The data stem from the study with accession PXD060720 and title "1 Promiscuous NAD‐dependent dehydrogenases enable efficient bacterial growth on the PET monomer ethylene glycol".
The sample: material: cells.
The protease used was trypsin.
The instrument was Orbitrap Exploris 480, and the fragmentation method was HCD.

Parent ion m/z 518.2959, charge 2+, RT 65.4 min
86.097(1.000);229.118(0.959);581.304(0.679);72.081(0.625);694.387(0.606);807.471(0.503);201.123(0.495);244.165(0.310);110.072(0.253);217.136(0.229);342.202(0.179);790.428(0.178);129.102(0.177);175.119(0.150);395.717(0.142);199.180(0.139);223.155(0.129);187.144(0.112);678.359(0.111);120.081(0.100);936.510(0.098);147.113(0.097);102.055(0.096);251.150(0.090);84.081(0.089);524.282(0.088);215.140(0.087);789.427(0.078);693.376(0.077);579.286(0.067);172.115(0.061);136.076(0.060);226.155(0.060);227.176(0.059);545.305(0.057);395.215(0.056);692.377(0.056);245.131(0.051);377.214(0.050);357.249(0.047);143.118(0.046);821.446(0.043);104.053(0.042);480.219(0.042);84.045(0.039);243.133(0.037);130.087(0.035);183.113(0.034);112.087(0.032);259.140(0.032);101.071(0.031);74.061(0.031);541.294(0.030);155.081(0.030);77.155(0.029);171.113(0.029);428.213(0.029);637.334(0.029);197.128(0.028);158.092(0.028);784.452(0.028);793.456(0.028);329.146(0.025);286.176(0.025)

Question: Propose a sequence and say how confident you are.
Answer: VEILGFTTR
Reliability: secure

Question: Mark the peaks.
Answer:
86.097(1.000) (Imm-L/I);229.118(0.959) (b2);581.304(0.679) (y5);72.081(0.625) (Imm-V);694.387(0.606) (y6);807.471(0.503) (y7);201.123(0.495) (a2);244.165(0.310) (n/a);110.072(0.253) (n/a);217.136(0.229) (n/a);342.202(0.179) (b3);790.428(0.178) (n/a);129.102(0.177) (n/a);175.119(0.150) (y1);395.717(0.142) (n/a);199.180(0.139) (int(IL-CO));223.155(0.129) (n/a);187.144(0.112) (n/a);678.359(0.111) (n/a);120.081(0.100) (Imm-F);936.510(0.098) (y8);147.113(0.097) (n/a);102.055(0.096) (Imm-E);251.150(0.090) (n/a);84.081(0.089) (n/a);524.282(0.088) (y4);215.140(0.087) (int(EI-CO));789.427(0.078) (n/a);693.376(0.077) (n/a);579.286(0.067) (n/a);172.115(0.061) (n/a);136.076(0.060) (n/a);226.155(0.060) (n/a);227.176(0.059) (int(IL));545.305(0.057) (n/a);395.215(0.056) (n/a);692.377(0.056) (n/a);245.131(0.051) (n/a);377.214(0.050) (y3);357.249(0.047) (n/a);143.118(0.046) (int(LG-CO));821.446(0.043) (n/a);104.053(0.042) (n/a);480.219(0.042) (n/a);84.045(0.039) (Imm-E-H2O);243.133(0.037) (int(EI));130.087(0.035) (n/a);183.113(0.034) (n/a);112.087(0.032) (Imm-R-NH3);259.140(0.032) (y2-NH3);101.071(0.031) (n/a);74.061(0.031) (Imm-T);541.294(0.030) (n/a);155.081(0.030) (n/a);77.155(0.029) (n/a);171.113(0.029) (int(LG));428.213(0.029) (n/a);637.334(0.029) (n/a);197.128(0.028) (n/a);158.092(0.028) (y1-NH3);784.452(0.028) (n/a);793.456(0.028) (n/a);329.146(0.025) (n/a);286.176(0.025) (n/a)

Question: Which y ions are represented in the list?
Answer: y1, y3, y4, y5, y6, y7 and y8.

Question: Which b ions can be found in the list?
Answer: b2 and b3.

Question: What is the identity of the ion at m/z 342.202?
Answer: m/z: 342.202 | Ion: b3 | Description: the first 3 residues (VEI), charge 1+